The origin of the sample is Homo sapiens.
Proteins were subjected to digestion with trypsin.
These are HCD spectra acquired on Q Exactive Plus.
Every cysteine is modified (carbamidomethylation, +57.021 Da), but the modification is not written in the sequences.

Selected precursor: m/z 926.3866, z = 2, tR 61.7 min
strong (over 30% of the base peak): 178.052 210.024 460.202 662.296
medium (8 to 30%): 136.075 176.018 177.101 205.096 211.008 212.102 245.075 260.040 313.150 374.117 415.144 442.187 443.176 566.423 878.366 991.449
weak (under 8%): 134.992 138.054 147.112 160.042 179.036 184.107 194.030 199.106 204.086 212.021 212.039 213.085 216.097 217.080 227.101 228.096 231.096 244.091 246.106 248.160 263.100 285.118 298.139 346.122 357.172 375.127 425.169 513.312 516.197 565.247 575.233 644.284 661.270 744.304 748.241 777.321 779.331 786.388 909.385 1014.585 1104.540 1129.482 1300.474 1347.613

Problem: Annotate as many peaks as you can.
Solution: y1 = 147.112; y2 = 248.160; y5 = 565.247; y6 = 662.296; y7 = 777.321; y8 = 878.366; y9 = 991.449; y10 = 1104.540; y12 = 1347.613; b2 = 245.075; b3 = 374.117; b6 = 748.241; y4-H2O = 460.202; y6-H2O = 644.284; a2 = 217.080; a3 = 346.122; internal NEI = 357.172; internal DPSD = 415.144

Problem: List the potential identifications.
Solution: DEEMNEILTDPSDDTK
Confidence: fairly high
Alternatives: none